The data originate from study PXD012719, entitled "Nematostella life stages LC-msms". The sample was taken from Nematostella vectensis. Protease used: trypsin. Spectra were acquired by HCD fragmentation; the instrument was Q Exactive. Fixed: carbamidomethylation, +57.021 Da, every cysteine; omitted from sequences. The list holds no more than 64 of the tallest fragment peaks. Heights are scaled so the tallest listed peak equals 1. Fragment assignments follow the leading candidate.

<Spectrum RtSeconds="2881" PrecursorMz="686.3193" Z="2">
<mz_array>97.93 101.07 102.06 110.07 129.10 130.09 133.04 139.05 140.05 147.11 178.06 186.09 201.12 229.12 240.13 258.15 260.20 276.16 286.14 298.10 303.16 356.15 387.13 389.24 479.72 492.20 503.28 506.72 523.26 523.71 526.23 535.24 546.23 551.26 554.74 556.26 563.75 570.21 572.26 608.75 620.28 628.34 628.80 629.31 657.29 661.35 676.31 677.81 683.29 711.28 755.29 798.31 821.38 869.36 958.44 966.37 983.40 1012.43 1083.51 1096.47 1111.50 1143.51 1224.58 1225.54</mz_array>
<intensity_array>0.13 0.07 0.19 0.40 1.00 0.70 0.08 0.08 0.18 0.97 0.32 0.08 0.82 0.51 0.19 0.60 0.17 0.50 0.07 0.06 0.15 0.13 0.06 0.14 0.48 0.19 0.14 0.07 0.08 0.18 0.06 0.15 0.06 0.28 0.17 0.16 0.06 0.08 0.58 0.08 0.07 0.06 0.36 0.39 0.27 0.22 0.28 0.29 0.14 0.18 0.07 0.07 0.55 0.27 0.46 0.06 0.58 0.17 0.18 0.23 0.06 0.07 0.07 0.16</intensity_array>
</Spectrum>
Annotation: 101.07 [Imm-Q] | 102.06 [Imm-E] | 110.07 [Imm-H] | 129.10 [y1-18] | 130.09 [y1-17] | 133.04 [Imm-C(cam)] | 147.11 [y1] | 186.09 [int GQ] | 201.12 [a2] | 229.12 [b2] | 258.15 [a3] | 276.16 [y2] | 286.14 [b3] | 298.10 [int HC] | 389.24 [y3] | 479.72 [y8^2] | 492.20 [b9^2] | 503.28 [y4] | 523.26 [a5] | 535.24 [y9-17^2] | 551.26 [b5] | 563.75 [y10-17^2] | 572.26 [y10^2] | 620.28 [y11-17^2] | 628.80 [y11^2] | 629.31 [y11^2 isotope] | 661.35 [y6] | 677.81 [p-17^2] | 683.29 [a6] | 711.28 [b6] | 798.31 [b7] | 821.38 [y7] | 869.36 [b8] | 958.44 [y8] | 966.37 [b9-17] | 983.40 [b9] | 1096.47 [b10] | 1143.51 [y10] | 1225.54 [b11]
Proposed sequence: DLGQHCSANIEK
Posterior probability: 0.99
Other possibilities: -
Mods: only the fixed ones | Share of listed intensity explained: 78% | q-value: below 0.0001 | Precursor neutral mass: 1370.624 Da